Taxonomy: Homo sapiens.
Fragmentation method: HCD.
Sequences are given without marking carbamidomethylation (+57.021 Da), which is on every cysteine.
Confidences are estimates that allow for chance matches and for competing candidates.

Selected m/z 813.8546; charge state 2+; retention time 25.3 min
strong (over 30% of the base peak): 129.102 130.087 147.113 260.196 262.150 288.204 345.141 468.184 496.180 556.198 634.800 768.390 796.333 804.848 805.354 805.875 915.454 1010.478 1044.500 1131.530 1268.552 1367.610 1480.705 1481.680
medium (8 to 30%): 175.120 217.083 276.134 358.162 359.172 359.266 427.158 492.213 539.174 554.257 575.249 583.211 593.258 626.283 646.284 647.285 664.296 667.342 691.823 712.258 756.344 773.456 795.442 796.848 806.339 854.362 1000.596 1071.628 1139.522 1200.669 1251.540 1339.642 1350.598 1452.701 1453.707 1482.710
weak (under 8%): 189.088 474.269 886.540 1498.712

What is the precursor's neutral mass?
1625.695 Da = 2 × (m/z − 1.00728).

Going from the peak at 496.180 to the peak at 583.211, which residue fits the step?
Taking the difference yields 87.031, in agreement with serine (S), residue mass 87.032.

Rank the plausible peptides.
* DENHSEFTLYESR 0.99

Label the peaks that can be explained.
| m/z | ion |
|---|---|
| 175.120 | y1 |
| 217.083 | a2 |
| 262.150 | y2 |
| 468.184 | a4 |
| 496.180 | b4 |
| 554.257 | y4 |
| 583.211 | b5 |
| 626.283 | y10-NH3++ |
| 634.800 | y10++ |
| 667.342 | y5 |
| 691.823 | y11++ |
| 712.258 | b6 |
| 756.344 | y12++ |
| 768.390 | y6 |
| 804.848 | precursor-H2O++ |
| 915.454 | y7 |
| 1044.500 | y8 |
| 1131.530 | y9 |

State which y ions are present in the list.
y1, y2, y4, y5, y6, y7, y8, y9, y10, y11 and y12.

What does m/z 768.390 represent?
Assignment for m/z 768.390: y6, i.e. the last 6 residues (TLYESR), charge 1+.